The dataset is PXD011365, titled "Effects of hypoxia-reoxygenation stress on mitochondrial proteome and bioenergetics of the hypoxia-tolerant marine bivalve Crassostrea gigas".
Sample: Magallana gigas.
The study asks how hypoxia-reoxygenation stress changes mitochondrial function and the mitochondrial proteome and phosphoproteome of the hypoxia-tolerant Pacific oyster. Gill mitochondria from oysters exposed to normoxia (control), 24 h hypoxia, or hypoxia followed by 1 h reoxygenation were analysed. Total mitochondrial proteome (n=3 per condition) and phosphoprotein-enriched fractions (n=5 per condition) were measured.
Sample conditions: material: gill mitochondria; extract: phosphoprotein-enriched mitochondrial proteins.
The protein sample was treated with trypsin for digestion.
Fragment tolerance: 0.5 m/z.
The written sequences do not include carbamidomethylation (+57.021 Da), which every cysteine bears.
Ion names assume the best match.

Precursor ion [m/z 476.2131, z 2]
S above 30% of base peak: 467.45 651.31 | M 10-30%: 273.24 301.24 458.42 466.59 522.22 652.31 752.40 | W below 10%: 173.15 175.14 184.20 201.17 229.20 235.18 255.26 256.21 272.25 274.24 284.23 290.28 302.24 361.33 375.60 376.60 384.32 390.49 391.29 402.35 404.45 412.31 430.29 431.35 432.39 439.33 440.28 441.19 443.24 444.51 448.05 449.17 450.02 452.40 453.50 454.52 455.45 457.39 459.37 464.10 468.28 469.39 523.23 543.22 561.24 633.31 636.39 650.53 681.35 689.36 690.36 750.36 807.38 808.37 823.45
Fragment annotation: 175.14 (y1 +R), 290.28 (y2 +D), 391.29 (y3 +T), 522.22 (y4 +M), 651.31 (y5 +E), 750.36 (y6 +V), 807.38 (y7 +G), 301.24 (b4), 430.29 (b5 +E), 561.24 (b6 +M), 272.25 (y2-H2O), 633.31 (y5-H2O), 412.31 (b5-H2O), 543.22 (b6-H2O), 273.24 (y2-NH3 or a4), 467.45 (prec-H2O++), 431.35 (b5 isotope), 523.23 (y4 isotope), 652.31 (y5 isotope), 808.37 (y7 isotope)
Putative peptide: GSGVEMTDR (confident, 99%)
PTMs: none
Error: -1.2 ppm
Bonds covered: 7 of 8